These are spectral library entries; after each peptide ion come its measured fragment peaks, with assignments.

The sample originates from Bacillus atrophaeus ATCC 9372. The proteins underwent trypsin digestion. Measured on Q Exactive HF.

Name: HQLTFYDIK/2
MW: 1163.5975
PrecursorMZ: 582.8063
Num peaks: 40
84.08 44 immonium K-17
86.10 75 immonium L/I
110.07 100 immonium H
120.08 13 immonium F
129.10 58 y1-18
130.09 25 y1-17
136.08 31 immonium Y
141.07 7
147.11 68 y1
155.09 23
158.09 7
204.13 7
242.18 9 y2-18
248.11 10 b2-18
249.10 19 b2-17
260.20 55 y2
266.12 40 b2
279.10 9 internal-YD
361.19 11 b3-18
375.22 7 y3
379.21 9 b3
404.66 7
426.16 7 internal-FYD
468.71 11
482.69 9
497.69 27
519.70 32
538.29 7 y4
552.73 12
561.74 29
565.29 9
574.75 8
609.31 8 b5-18
627.32 8 b5
750.35 8
786.39 12 y6
870.39 9
899.49 25 y7
905.41 30 b7
1027.54 9 y8
Certainty: confident

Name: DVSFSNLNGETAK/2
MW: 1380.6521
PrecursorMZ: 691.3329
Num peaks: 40
120.08 31 immonium F
129.10 17 y1-18
130.09 7 y1-17
136.08 5
147.11 8 y1
185.16 7
187.11 100 a2
187.14 5
207.11 38 internal-SF-28
215.10 50 b2
218.15 6 y2
235.11 16 internal-SF
284.12 32 b3-18
302.13 18 b3
319.20 14 y3
372.22 11
386.17 5
431.19 6 b4-18
505.26 14 y5
532.25 6 y10-17^2
602.28 5 y6-17
603.80 5
604.30 10
619.30 37 y6
624.81 7 y12-18^2
625.31 13 y12-17^2
633.81 32 y12^2
636.78 7
649.79 9
659.30 7
681.79 6
732.39 16 y7
793.40 5
846.43 24 y8
915.44 6
916.44 10 y9-17
933.46 67 y9
1080.53 24 y10
1150.53 5 y11-17
1167.57 32 y11
Certainty: confident

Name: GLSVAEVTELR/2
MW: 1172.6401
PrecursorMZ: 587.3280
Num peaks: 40
84.04 4 immonium E-18
84.08 9
86.10 59 immonium L/I
101.07 4
110.07 10
120.08 11
129.10 16
136.07 5
143.12 43 a2
153.07 3
157.13 8
159.11 21 internal-SV-28
171.11 28 b2
175.12 14 y1
181.33 4
181.82 3
185.13 8
187.11 12 internal-SV
187.14 6
199.18 8
201.09 4 internal-AE
201.12 5 internal-LS
240.13 25 b3-18
258.14 21 b3
288.20 14 y2
294.18 5
303.47 6
311.21 11
339.20 14 b4-18
417.25 6 y3
518.29 22 y4
577.33 5
577.81 6
578.32 7 precursor-18^2
617.36 29 y5
728.39 5 y6-18
746.40 43 y6
817.44 100 y7
916.51 14 y8
1003.54 24 y9
Certainty: confident

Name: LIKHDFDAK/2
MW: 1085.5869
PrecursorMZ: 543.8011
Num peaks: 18
83.72 19
84.08 40 immonium K-17
86.10 56 immonium L/I
129.10 100 y1-18
130.09 17 y1-17
130.66 16
147.11 39 y1
199.18 31 a2
218.15 43 y2
303.01 17
334.97 23
430.71 23 y7^2
447.90 23
450.89 21
480.24 20 y4
515.18 21
732.32 52 y6
820.90 16
Certainty: confident

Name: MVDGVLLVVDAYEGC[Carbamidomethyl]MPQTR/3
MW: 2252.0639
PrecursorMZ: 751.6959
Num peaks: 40
158.10 7
175.12 10 y1
203.12 20 a2
215.10 9 internal-VD
226.12 7 internal-PQ
227.18 6 internal-LL
231.12 8 b2
251.14 12 y4^2
265.12 6 internal-YE-28
272.12 12 internal-VDG
276.17 6 y2
286.14 7 internal-VDA
293.11 10 internal-YE
314.17 6 internal-VVD
329.09 8
385.21 12 internal-DGVL
403.16 6 b4
404.22 5 y3
414.24 6
474.24 7
484.25 10 y4-17
498.29 10
501.28 90 y4
502.29 19
597.37 10
615.32 18 b6
629.33 8
632.32 28 y5
696.42 6
728.40 29 b7
792.35 19 y6
827.47 22 b8
849.37 100 y7
960.40 5 y8-18
978.41 52 y8
1141.48 28 y9
1143.47 5
1212.50 9 y10
1327.54 18 y11
1426.61 8 y12
Certainty: confident